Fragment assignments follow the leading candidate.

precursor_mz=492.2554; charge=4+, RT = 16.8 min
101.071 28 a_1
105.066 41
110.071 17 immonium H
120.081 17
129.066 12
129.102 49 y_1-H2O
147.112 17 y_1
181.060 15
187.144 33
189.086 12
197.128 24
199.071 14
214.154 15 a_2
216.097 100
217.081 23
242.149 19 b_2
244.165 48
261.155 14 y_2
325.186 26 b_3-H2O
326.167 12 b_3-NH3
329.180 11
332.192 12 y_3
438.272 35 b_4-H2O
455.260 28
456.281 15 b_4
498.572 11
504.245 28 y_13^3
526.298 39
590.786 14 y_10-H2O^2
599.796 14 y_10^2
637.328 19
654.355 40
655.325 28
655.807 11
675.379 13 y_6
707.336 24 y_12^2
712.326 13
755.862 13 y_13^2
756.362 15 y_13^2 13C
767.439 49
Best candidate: QITIPSQEQEHSQKANK (very strong)
Mods: none
Elemental formula: C82H136N26O30
Monoisotopic mass: 1964.9916 Da
Precursor mass error: +0.5 ppm
Cleavages seen: 8 of 16
Organism: Homo sapiens
Precursor neutral mass: 1964.992 Da
Residues whose order the peaks leave open: Q1-I2, T3-I4, S6-Q7, E8-H11, S12-K14

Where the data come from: The origin of the sample is Homo sapiens. Sample details: material: ejaculated spermatozoa. Enzymatic digestion was performed using trypsin. The spectra were recorded with HCD fragmentation.